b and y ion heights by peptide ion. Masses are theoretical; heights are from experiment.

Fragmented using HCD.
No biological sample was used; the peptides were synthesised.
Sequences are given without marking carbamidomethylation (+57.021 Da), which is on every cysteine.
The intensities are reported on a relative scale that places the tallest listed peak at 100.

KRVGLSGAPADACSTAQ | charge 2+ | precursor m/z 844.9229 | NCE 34
	147.0764=100 y1
	218.1135=66 y2
	285.2033=9 b2
	319.1612=8 y3
	384.2718=2 b3
	385.2376=4 b8^2
	406.1932=7 y4
	433.7640=3 b9^2
	441.2932=3 b4
	469.2825=6 b10^2
	526.7960=37 b11^2
	554.3773=8 b5
	562.3146=28 b12^2
	566.2239=4 y5
	641.4093=6 b6
	642.3299=28 b13^2
	685.8459=11 b14^2
	698.4308=11 b7
	736.3698=19 b15^2
	769.4679=76 b8
	771.8883=18 b16^2
	866.5207=4 b9
	920.3778=11 y9
	937.5578=17 b10
	1052.5847=69 b11
	1123.6218=30 b12
	1283.6525=7 b13

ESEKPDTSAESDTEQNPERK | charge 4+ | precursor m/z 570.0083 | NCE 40
	147.1128=11 y1
	217.0819=17 b2
	265.1583=19 y4^2
	286.1397=5 b5^2
	303.2139=20 y2
	432.2565=9 y3
	501.2542=16 y8^2
	529.3093=100 y4
	537.7329=10 b10^2
	558.7676=8 y9^2
	571.2722=6 b5
	602.2836=21 y10^2
	638.7624=17 b12^2
	643.3522=39 y5
	666.8049=15 y11^2
	686.2991=9 b6
	689.2863=8 b13^2
	702.3235=17 y12^2
	745.8395=15 y13^2
	771.4108=35 y6
	900.4534=11 y7
	1001.5010=17 y8
	1116.5280=10 y9
	1203.5601=11 y10

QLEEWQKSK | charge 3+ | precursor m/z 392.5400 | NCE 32
	147.1128=36 y1
	181.6235=3 y3^2
	234.1448=100 y2
	242.1499=5 b2
	245.6528=2 y4^2
	338.6925=24 y5^2
	362.2398=77 y3
	371.1925=3 b3
	403.2138=7 y6^2
	467.7351=12 y7^2
	471.7376=1 b7^2
	490.2984=46 y4
	515.2536=6 b8^2
	524.2771=4 y8^2
	676.3777=34 y5
	805.4203=10 y6
	934.4629=3 y7

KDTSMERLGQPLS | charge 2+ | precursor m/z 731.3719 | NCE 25
	106.0499=3 y1
	219.1339=5 y2
	244.1292=13 b2
	316.1867=62 y3
	345.1768=4 b3
	563.2494=2 b5
	573.7822=25 b10^2
	622.3086=25 b11^2
	678.8506=100 b12^2
	692.2920=3 b6
	770.4519=6 y7
	848.3931=6 b7
	899.4945=8 y8
	961.4772=7 b8
	1018.4986=5 b9
	1030.5350=4 y9
	1117.5670=8 y10
	1146.5571=44 b10
	1218.6147=14 y11
	1333.6416=18 y12

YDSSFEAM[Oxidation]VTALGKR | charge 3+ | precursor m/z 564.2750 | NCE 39
	175.1190=55 y1
	237.1634=2 y4^2
	279.0975=47 b2
	303.2139=3 y2
	323.2057=5 y6^2
	360.2354=36 y3
	366.1296=5 b3
	473.3195=29 y4
	481.7762=6 y9^2
	544.3566=46 y5
	619.8317=2 y11^2
	645.4042=100 y6
	744.4727=61 y7
	891.5081=17 y8
	962.5452=18 y9
	1091.5878=10 y10
	1238.6561=2 y11

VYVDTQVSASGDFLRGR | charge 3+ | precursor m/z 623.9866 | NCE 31
	175.1190=2 y1
	263.1390=26 b2
	533.2755=17 y10^2
	582.8096=18 y11^2
	646.8389=9 y12^2
	648.3940=7 y5
	697.3628=43 y13^2
	754.8762=65 y14^2
	804.4105=100 y15^2
	805.4091=12 b7
	885.9421=29 y16^2

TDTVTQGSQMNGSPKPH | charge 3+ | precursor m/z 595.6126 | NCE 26
	156.0768=55 y1
	217.0819=31 b2
	253.1295=28 y2
	318.1296=23 b3
	478.2773=17 y4
	518.2457=13 b5
	541.7560=11 y10^2
	565.3093=14 y5
	570.2667=21 y11^2
	622.3307=9 y6
	634.2960=22 y12^2
	684.8199=100 y13^2
	734.3541=19 y14^2
	736.3737=15 y7
	784.8779=25 y15^2
	867.4141=13 y8

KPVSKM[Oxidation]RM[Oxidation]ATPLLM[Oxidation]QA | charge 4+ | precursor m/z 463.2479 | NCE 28
	218.1135=12 y2
	226.1550=1 b2
	325.2234=2 b3
	365.1489=3 y3
	388.2072=10 b10^3
	412.2554=1 b4
	420.5581=16 b11^3
	458.2528=39 b12^3
	478.2330=1 y4
	495.7648=2 b8^2
	495.9475=28 b13^3
	531.2833=2 b9^2
	542.2788=1 y14^3
	544.9593=11 b14^3
	581.8072=14 b10^2
	582.2992=6 y10^2
	591.3171=1 y5
	630.3336=2 b11^2
	686.8756=100 b12^2
	687.3858=70 b6
	688.3698=8 y6
	743.4177=56 b13^2
	816.9354=4 b14^2

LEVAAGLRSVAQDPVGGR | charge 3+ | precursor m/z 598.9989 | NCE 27
	175.1190=1 y1
	243.1339=45 b2
	243.1452=3 y5^2
	289.1619=2 y3
	300.6586=1 y6^2
	342.2024=10 b3
	364.6879=1 y7^2
	388.2303=1 y4
	400.2065=1 y8^2
	405.7452=1 b8^2
	413.2395=3 b4
	449.2613=1 b9^2
	484.2766=2 b5
	485.2831=25 y5
	498.7955=1 b10^2
	534.3140=1 b11^2
	541.2980=1 b6
	571.3073=2 y11^2
	600.3100=5 y6
	627.8493=3 y12^2
	654.3821=1 b7
	655.8568=1 b13^2
	656.3600=28 y13^2
	691.8786=39 y14^2
	727.3972=67 y15^2
	728.3686=2 y7
	776.9313=100 y16^2
	799.4057=3 y8
	810.4832=1 b8
	841.4526=17 y17^2
	897.5153=1 b9
	898.4741=2 y9
	985.5061=1 y10
	996.5837=1 b10
	1067.6207=1 b11
	1195.6793=1 b12
	1310.7063=1 b13
	1311.7128=1 y13

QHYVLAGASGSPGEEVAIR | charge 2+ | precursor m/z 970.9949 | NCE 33
	175.1190=26 y1
	266.1248=71 b2
	288.2030=2 y2
	359.2401=9 y3
	429.1881=92 b3
	458.3085=18 y4
	528.2565=29 b4
	587.3511=15 y5
	641.3406=20 b5
	712.3777=21 b6
	769.3992=6 b7
	840.4363=7 b8
	870.4680=45 y8
	906.9656=3 y18^2
	927.4683=2 b9
	957.5000=12 y9
	1014.5214=32 y10
	1071.5217=2 b11
	1101.5535=52 y11
	1172.5906=22 y12
	1229.6121=100 y13
	1300.6492=87 y14
	1413.7333=57 y15
	1512.8016=23 y16
	1675.8650=14 y17

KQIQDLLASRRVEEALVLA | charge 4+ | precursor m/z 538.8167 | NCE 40
	203.1390=56 y2
	257.1608=9 b2
	370.2449=6 b3
	513.2985=5 b13^3
	556.3127=28 b14^3
	579.9917=64 b15^3
	613.3304=16 b5
	617.6864=71 b16^3
	650.7092=16 b17^3
	655.3886=9 b11^2
	744.4138=6 y7
	769.4441=8 b13^2
	833.9654=51 b14^2
	869.4839=75 b15^2
	926.0260=100 b16^2
	975.5602=19 b17^2

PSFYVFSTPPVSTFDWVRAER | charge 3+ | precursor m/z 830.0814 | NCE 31
	175.1190=14 y1
	185.0921=16 b2
	332.1605=30 b3
	495.2238=30 b4
	594.2922=14 b5
	633.8149=3 y10^2
	731.8755=8 y12^2
	741.3607=7 b6
	780.4019=70 y13^2
	816.4475=15 y6
	874.4418=49 y15^2
	947.9760=100 y16^2
	997.5101=46 y17^2
	1079.0419=22 y18^2
	1152.5760=10 y19^2
	1196.0920=10 y20^2

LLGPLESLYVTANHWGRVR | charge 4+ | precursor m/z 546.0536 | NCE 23
	227.1754=24 b2
	284.1969=5 b3
	453.5741=7 y11^3
	498.2677=6 y8^2
	520.2794=3 y13^3
	548.7916=20 y9^2
	598.3258=25 y10^2
	633.3392=28 y16^3
	652.3464=100 y17^3
	679.8574=25 y11^2
	690.0411=14 y18^3
	710.4083=6 b7
	736.3995=5 y12^2
	779.9155=14 y13^2
	823.4924=4 b8
	844.4368=7 y14^2
	900.9788=5 y15^2

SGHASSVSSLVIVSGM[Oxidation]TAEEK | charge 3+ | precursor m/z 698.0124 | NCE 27
	147.1128=12 y1
	276.1554=5 y2
	353.1568=5 b4
	400.6803=6 b9^2
	405.1980=6 y3
	457.2223=46 b10^2
	476.2351=4 y4
	484.2237=13 y9^2
	506.7565=72 b11^2
	540.7657=8 y10^2
	563.2986=32 b12^2
	577.2828=11 y5
	612.8328=8 b13^2
	626.2892=7 b7
	713.3213=6 b8
	724.3182=10 y6
	781.3397=58 y7
	800.3533=26 b9
	868.3717=100 y8
	913.4374=44 b10
	967.4401=81 y9
	1012.5058=65 b11
	1080.5242=46 y10
	1125.5898=21 b12
	1179.5925=10 y11